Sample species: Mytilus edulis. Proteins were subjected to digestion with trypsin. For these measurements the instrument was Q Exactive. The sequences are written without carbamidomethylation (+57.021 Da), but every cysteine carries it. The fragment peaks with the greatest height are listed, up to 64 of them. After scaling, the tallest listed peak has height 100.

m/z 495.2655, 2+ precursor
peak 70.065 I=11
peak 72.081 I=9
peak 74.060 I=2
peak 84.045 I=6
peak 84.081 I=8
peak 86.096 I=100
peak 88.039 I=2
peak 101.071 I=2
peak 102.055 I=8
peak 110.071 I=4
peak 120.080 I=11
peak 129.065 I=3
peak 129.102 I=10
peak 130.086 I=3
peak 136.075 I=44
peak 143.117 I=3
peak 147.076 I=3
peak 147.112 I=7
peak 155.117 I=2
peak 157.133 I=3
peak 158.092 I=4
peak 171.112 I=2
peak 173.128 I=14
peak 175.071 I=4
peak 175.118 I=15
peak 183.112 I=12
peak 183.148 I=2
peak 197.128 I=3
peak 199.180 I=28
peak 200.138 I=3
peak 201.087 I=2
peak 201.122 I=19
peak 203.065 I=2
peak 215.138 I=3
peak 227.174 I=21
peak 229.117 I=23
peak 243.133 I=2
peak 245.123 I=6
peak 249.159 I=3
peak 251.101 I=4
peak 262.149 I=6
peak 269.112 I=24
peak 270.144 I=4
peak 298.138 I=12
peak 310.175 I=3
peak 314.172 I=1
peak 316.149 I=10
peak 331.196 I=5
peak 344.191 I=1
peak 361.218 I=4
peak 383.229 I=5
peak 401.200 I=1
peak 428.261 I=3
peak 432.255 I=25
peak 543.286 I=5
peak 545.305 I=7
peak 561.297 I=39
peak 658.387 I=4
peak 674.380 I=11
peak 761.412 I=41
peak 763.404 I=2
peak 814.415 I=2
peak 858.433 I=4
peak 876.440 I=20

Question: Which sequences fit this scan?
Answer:
* LDSLEAVSR [99%]

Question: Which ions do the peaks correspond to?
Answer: 86.096 (imm. L/I), 761.412 (y7), 561.297 (y5), 432.255 (y4), 229.117 (b2), 876.440 (y8), 201.122 (a2), 175.118 (y1), 298.138 (b3-H2O), 674.380 (y6), 316.149 (b3), 72.081 (imm. V), 102.055 (imm. E), 245.123 (y2-NH3), 84.045 (imm. E-H2O), 262.149 (y2), 543.286 (y5-H2O), 858.433 (y8-H2O), 361.218 (y3), 175.071 (int. DS-CO), 158.092 (y1-NH3), 143.117 (int. AV-CO), 215.138 (int. LE-CO), 88.039 (imm. D), 203.065 (int. DS), 243.133 (int. LE), 201.087 (int. EA), 171.112 (int. AV), 401.200 (int. SLEA), 314.172 (int. LEA), 344.191 (y3-NH3)

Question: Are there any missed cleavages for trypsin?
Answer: Zero missed sites.

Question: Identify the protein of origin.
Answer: Uncharacterized protein (MEDL_34431, A0A8S3SM10), residues 452 to 460; it is shared, with other genes numbering 1.